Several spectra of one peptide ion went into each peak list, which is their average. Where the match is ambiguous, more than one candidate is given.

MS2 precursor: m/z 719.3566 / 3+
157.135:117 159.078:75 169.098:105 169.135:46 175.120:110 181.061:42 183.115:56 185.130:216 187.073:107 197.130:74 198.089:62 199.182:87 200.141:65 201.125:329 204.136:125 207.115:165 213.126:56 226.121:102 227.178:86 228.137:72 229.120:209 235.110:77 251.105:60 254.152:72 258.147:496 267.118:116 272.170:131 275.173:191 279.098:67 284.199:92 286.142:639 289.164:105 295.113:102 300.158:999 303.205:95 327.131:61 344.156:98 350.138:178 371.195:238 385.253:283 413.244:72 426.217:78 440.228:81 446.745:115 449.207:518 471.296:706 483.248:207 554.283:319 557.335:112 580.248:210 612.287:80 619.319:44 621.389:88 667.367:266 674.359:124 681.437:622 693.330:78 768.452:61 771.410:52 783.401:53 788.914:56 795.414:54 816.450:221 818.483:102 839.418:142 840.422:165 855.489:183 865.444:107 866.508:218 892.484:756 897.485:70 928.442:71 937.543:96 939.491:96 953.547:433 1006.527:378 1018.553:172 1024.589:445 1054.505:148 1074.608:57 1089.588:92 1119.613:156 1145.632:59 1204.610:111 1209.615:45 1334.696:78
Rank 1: VEY[Acetyl]M[Oxidation]LQSQINPQLAGHGGR (0.99)
PTMs: acetylation on Y3 and oxidation on M4 | Elemental formula: C92H146N28O30S | Calculated monoisotopic mass: 2155.0480 Da | Matched intensity: 21% | Cleavages seen: 10 of 18 | Order taken from the database: V1-E2, Y3-Q6, S7-Q8, P11-Q12, G15-H16
Ions assigned: y1 (175.12), y3 (289.16), y5 (483.25), y6 (554.28), y7 (667.37), y9 (892.48), y9^2+ (446.75), y10 (1006.53), y11 (1119.61), y13 (1334.70), b2 (229.12), a2 (201.13), internal QSQ (344.16)

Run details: Biological source: Escherichia coli. Fragmentation method: HCD.